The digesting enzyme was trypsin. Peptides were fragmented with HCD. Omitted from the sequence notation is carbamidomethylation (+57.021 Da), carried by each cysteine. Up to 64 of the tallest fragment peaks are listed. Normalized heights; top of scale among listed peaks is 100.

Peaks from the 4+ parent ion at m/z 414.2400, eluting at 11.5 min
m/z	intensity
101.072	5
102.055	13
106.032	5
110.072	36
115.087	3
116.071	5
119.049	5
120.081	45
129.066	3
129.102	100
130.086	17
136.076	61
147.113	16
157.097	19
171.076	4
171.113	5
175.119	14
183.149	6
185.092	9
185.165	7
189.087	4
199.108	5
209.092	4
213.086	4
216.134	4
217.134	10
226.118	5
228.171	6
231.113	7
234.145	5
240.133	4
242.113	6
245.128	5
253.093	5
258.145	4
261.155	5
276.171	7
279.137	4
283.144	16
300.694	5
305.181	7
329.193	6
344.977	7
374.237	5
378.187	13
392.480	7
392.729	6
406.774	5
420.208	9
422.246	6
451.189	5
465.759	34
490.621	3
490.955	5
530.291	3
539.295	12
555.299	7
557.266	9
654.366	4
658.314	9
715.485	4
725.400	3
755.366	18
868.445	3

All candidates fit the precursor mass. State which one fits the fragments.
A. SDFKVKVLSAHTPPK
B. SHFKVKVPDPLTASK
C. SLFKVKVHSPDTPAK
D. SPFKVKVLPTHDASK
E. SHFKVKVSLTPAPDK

(D)
Matched b and y ions per candidate: 2 for A, 4 for B, 1 for C, 12 for D and 3 for E.

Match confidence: secure, 99%
Matched peaks:
110.072: H immonium
120.081: F immonium
129.102: y1-H2O
130.086: y1-NH3
147.113: y1
157.097: a2
185.092: b2
216.134: y2-H2O
234.145: y2
279.137: y5++
305.181: y3
378.187: y7++
392.480: y14++++
392.729: y14++++ isotope
420.208: y4
451.189: int. PTHD
490.621: y13+++
490.955: y13+++ isotope
557.266: y5
658.314: y6
755.366: y7
868.445: y8